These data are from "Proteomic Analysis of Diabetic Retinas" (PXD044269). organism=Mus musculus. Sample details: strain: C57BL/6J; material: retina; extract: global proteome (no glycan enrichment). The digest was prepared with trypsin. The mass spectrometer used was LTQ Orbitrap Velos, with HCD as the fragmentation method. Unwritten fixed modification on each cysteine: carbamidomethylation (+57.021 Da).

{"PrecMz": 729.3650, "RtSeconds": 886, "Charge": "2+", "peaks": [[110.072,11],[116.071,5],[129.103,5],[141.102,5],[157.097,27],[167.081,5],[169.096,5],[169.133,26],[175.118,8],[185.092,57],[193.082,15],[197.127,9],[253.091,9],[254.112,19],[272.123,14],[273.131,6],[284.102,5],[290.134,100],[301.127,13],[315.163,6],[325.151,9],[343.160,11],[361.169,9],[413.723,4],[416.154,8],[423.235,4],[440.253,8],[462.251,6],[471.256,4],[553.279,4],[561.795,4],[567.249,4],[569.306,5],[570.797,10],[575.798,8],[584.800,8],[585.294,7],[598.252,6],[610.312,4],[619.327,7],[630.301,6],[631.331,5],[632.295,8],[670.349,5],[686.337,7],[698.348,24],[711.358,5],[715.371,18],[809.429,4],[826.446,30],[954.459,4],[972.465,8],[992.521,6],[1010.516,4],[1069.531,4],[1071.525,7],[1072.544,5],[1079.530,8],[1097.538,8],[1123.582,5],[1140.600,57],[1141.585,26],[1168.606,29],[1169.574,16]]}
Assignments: 193.08 = y2, 290.13 = y3, 361.17 = y4, 632.30 = y7, 197.13 = b2, 440.25 = b4, 569.31 = b5, 698.35 = b6, 826.45 = b7, 413.72 = b7++, 462.25 = b8++, 1010.52 = b9, 1097.54 = b10, 1168.61 = b11, 584.80 = b11++, 272.12 = y3-H2O, 343.16 = y4-H2O, 423.24 = b4-NH3, 809.43 = b7-NH3, 992.52 = b9-H2O, 1079.53 = b10-H2O, 575.80 = b11-H2O++, 169.13 = a2, 670.35 = a6, 1140.60 = a11, 141.10 = int AP-CO, 157.10 = int PS-CO, 167.08 = int PS-H2O, 169.10 = int AP, 185.09 = int PS
Plausible peptides:
1. PVSREEKPSSAPSS (secure, 99%)
PTMs: none
Theoretical neutral mass: 1456.7158 Da
Precursor error: -0.2 ppm
Intensity explained: 65%
Cleavages seen: 10 of 13
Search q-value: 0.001
Protein's organism: Mus musculus
Neutral mass: 1456.715 Da
Termini: one end was not made by the enzyme
Order taken from the database: P1-V2, S3-R4